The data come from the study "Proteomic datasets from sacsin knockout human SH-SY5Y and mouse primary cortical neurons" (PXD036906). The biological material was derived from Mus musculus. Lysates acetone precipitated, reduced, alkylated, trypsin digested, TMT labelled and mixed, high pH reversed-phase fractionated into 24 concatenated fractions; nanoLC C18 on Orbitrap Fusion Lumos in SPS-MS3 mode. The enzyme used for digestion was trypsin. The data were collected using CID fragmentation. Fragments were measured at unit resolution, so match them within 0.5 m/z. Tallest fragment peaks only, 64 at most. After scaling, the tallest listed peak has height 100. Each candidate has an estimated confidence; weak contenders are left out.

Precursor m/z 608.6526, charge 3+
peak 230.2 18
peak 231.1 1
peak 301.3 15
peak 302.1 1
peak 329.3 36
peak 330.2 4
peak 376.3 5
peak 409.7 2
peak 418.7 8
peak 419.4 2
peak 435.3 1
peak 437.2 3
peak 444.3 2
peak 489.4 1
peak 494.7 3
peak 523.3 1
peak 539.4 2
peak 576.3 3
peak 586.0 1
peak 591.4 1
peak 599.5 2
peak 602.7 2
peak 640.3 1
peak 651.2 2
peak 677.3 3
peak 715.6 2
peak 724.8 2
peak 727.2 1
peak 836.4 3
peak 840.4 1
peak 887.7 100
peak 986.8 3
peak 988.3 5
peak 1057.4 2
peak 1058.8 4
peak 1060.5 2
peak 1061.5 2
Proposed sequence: [+229.1629]-DASQELDPDTFK[+229.1629]
Assignment confidence: very likely, 90%
Modifications: a TMT 6/10/11-plex tag on the N-terminus and a TMT 6/10/11-plex tag on K12
Mass error: +0.3 ppm
Intensity explained: 13%
Taxon: Mus musculus
Measured neutral mass: 1822.936 Da
Order not shown by the fragments: D1-L6, P8-T10
Fragment annotation: 376.3 -> y1; 418.7 -> y5^2; 437.2 -> b6^2; 494.7 -> b7^2; 602.7 -> precursor-H2O^3; 651.2 -> b10^2; 836.4 -> y5; 988.3 -> b7